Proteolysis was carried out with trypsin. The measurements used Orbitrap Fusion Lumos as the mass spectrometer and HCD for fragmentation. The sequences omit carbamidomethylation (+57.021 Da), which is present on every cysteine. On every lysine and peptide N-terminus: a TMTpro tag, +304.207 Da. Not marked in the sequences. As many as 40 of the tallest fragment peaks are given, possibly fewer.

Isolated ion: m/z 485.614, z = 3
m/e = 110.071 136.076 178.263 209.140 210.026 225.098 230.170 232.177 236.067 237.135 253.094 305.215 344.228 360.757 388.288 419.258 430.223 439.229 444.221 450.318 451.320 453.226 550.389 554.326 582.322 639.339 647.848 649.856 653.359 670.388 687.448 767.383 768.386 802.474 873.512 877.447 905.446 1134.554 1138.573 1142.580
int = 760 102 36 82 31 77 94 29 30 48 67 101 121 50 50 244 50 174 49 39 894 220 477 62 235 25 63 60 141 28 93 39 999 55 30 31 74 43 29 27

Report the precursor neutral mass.
The calculation (m/z − 1.00728) × 3 returns 1453.820 Da.

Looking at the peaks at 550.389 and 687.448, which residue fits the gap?
The gap comes to 137.059. The residue that fits is histidine (H), residue mass 137.059.

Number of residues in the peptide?
A total of 7 residues.

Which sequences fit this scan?
NYADHVK
Conf.: 99%

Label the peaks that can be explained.
y1	451.320
y2	550.389
y3	687.448
y3++	344.228
y4	802.474
y5	873.512
b1	419.258
b2	582.322
b3	653.359
b4	768.386
b5	905.446
b5++	453.226
b5-H2O++	444.221
a2	554.326
a5	877.447
internal HV-CO	209.140
internal DH-CO	225.098
internal HV	237.135
internal DH	253.094
imm. H	110.071
imm. Y	136.076
intact tag	305.215

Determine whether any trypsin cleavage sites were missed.
The peptide contains none.